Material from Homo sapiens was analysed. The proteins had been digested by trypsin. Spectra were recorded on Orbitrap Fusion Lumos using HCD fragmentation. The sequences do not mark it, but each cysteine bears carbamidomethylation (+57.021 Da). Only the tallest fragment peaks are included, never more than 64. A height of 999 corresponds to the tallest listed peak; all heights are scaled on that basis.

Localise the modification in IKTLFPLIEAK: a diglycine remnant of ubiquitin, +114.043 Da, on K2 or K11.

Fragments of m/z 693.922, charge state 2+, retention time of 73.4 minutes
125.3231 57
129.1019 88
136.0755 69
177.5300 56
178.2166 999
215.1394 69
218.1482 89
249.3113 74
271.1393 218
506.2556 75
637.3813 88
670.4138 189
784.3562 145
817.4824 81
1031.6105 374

The modified site is K2, giving IK(gg)TLFPLIEAK. There is a fit between y2 at 218.1482, y6 at 670.4138 and y9 at 1031.6105 and K2, and none between y2 at 218.1482, y6 at 670.4138 and y9 at 1031.6105 and K11.

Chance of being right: 0.99
Interpreted peaks: 129.10 = y1-H2O, 218.15 = y2, 637.38 = y10(2+), 670.41 = y6, 817.48 = y7, 1031.61 = y9